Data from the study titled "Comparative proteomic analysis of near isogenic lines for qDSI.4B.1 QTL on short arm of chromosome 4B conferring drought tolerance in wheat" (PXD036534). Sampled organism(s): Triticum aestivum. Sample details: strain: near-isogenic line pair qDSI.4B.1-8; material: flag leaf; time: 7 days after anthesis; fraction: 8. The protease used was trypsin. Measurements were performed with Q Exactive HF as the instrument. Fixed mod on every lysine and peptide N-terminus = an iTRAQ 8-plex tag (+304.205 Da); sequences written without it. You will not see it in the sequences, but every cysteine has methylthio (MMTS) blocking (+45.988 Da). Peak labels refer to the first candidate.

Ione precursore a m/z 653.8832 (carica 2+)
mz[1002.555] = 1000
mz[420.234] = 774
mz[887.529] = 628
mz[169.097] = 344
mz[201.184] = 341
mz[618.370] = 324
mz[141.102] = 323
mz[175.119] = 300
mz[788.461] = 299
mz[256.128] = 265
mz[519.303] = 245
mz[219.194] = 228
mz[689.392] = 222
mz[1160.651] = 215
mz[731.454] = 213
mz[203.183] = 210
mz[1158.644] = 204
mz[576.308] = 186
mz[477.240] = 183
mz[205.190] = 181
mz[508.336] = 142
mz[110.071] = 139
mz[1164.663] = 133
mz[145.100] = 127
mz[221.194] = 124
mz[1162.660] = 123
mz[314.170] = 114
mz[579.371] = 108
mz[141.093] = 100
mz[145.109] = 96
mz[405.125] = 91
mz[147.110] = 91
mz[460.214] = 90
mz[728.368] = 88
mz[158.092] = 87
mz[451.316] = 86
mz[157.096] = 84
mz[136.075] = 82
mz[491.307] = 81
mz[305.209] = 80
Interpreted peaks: [(157.096, "VG internal"), (158.092, "y_1-NH3"), (175.119, "y_1"), (420.234, "b_1"), (460.214, "y_5-NH3"), (477.240, "y_5"), (491.307, "a_2"), (519.303, "b_2"), (576.308, "y_6"), (618.370, "b_3"), (689.392, "y_7"), (731.454, "b_4"), (788.461, "y_8"), (887.529, "y_9")]
Candidate: DVVLVGGSTR [medium, 70%]; or DVVIVGGSTR [very low, 30%]
Mass alone cannot separate the I and L versions.
Observed mass: 1305.752 Da